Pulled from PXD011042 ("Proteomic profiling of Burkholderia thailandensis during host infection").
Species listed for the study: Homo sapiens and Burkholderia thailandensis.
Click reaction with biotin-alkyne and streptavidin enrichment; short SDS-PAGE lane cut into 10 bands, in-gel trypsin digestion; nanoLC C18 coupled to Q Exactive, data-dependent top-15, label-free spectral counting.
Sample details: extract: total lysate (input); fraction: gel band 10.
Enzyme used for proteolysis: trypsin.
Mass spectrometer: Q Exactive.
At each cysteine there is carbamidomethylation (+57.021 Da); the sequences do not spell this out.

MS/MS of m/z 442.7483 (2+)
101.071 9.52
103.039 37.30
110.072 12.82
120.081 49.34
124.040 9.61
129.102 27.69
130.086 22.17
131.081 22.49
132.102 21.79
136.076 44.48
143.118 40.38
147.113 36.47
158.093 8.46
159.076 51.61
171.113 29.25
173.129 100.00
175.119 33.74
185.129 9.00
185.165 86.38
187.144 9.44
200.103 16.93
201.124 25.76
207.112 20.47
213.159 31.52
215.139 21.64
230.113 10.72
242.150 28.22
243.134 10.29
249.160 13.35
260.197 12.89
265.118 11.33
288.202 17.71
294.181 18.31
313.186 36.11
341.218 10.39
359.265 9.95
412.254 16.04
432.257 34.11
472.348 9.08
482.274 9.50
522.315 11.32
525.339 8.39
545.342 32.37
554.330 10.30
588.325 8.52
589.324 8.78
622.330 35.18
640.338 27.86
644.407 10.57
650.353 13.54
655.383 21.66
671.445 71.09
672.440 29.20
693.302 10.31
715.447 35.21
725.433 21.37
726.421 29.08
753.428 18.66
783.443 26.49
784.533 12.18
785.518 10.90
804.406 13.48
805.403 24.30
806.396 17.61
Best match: TGATIFFK, probability 99%
Monoisotopic mass: 883.4804 Da; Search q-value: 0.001; Protein match: Pyridoxal-phosphate dependent enzyme family protein (C7S16_1766, A0AAW9D425); Position in protein: 43-50; Order not fixed by the main ion series: I5-F6
Matched peaks: 147.11 (y1); 294.18 (y2); 554.33 (y4); 655.38 (y5); 726.42 (y6); 783.44 (y7); 159.08 (b2); 230.11 (b3); 129.10 (y1-H2O); 130.09 (y1-NH3); 131.08 (a2); 120.08 (imm(F))